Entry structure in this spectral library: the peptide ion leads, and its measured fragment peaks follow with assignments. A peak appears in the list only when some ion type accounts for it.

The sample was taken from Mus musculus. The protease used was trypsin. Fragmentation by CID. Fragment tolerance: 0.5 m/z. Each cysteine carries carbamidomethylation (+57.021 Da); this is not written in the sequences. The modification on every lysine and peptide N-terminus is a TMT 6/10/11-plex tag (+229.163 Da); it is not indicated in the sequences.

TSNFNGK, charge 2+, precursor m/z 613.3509
mz:418.21 ab:5 <b2>
mz:433.36 ab:10 <y2>
mz:532.13 ab:10 <b3>
mz:604.74 ab:100 <parent-H2O^2>
mz:679.21 ab:5 <b4>
mz:694.34 ab:6 <y4>
mz:793.32 ab:7 <b5>
mz:808.29 ab:7 <y5>
mz:832.30 ab:9 <b6-H2O>
mz:850.38 ab:3 <b6>
mz:895.33 ab:19 <y6>
Probability: 99%

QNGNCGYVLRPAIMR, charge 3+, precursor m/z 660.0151
mz:358.15 ab:7 <b1>
mz:473.27 ab:5 <y4-NH3>
mz:587.11 ab:24 <y5>
mz:588.23 ab:11 <y5 13C>
mz:618.03 ab:100 <b9^2>
mz:643.12 ab:21 <b4>
mz:654.24 ab:90 <parent-H2O^3>
mz:696.36 ab:27 <b10^2>
mz:780.56 ab:15 <b12^2>
mz:803.32 ab:13 <b5>
mz:811.10 ab:33 <y14^2>
mz:837.14 ab:53 <b13^2>
mz:902.71 ab:77 <b14^2>
Probability: 99%

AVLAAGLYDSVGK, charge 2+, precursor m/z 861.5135
mz:376.32 ab:23 <y1>
mz:400.27 ab:37 <b2>
mz:433.24 ab:35 <y2>
mz:513.22 ab:39 <b3>
mz:584.25 ab:64 <b4>
mz:619.22 ab:100 <y4>
mz:655.25 ab:53 <b5>
mz:712.47 ab:39 <b6>
mz:734.22 ab:24 <y5>
mz:825.41 ab:47 <b7>
mz:826.41 ab:16 <b7 13C>
mz:852.38 ab:90 <parent-H2O^2>
mz:897.35 ab:44 <y6>
mz:988.30 ab:32 <b8>
mz:1010.59 ab:16 <y7>
mz:1067.38 ab:78 <y8>
mz:1103.42 ab:68 <b9>
mz:1104.50 ab:37 <b9 13C>
mz:1138.38 ab:55 <y9>
mz:1209.42 ab:40 <y10>
mz:1271.52 ab:17 <b11-H2O>
mz:1322.63 ab:37 <y11>
mz:1421.64 ab:18 <y12>
Probability: 99%

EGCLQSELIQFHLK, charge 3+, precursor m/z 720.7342
mz:313.73 ab:21 <y3^2>
mz:376.26 ab:59 <y1>
mz:387.21 ab:13 <y4^2>
mz:451.36 ab:9 <y5^2>
mz:489.37 ab:100 <y2>
mz:490.21 ab:14 <y2 13C>
mz:508.03 ab:45 <y6^2 or b7-H2O^2>
mz:564.36 ab:27 <y7^2>
mz:573.83 ab:41 <b8^2>
mz:576.12 ab:16 <b3>
mz:626.34 ab:99 <y3>
mz:627.43 ab:11 <y3 13C>
mz:630.23 ab:22 <b9^2>
mz:685.37 ab:74 <b10-H2O^2>
mz:689.19 ab:11 <b4>
mz:694.29 ab:14 <b10^2>
mz:768.01 ab:42 <b11^2>
mz:773.27 ab:59 <y4>
mz:836.53 ab:86 <b12^2>
mz:883.50 ab:12 <y5-H2O>
mz:892.90 ab:51 <b13^2>
mz:901.77 ab:51 <y13^2 or y5>
mz:1033.54 ab:62 <b7>
mz:1146.53 ab:50 <b8>
mz:1259.74 ab:31 <b9>
mz:1534.68 ab:16 <b11>
Probability: 99%

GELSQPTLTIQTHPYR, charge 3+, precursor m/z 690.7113
mz:435.15 ab:50 <y3>
mz:436.04 ab:13 <y3 13C>
mz:508.09 ab:7 <y8^2>
mz:519.23 ab:16 <b8-H2O^2>
mz:569.92 ab:44 <b9-H2O^2>
mz:572.14 ab:23 <y4>
mz:578.89 ab:15 <b9^2>
mz:626.39 ab:18 <b10-H2O^2>
mz:664.13 ab:98 <y11^2>
mz:673.22 ab:38 <y5>
mz:674.14 ab:12 <y5 13C>
mz:684.94 ab:100 <parent-H2O^3>
mz:744.22 ab:64 <b5>
mz:745.15 ab:26 <b5 13C>
mz:749.82 ab:8 <b12^2>
mz:801.26 ab:36 <y6>
mz:802.14 ab:22 <y6 13C>
mz:809.52 ab:30 <b13-H2O^2>
mz:818.42 ab:28 <b13^2>
mz:867.12 ab:13 <b14^2>
mz:914.32 ab:16 <y7>
mz:915.20 ab:10 <y7 13C>
mz:948.54 ab:15 <b15^2>
mz:1055.51 ab:10 <b8>
Probability: 99%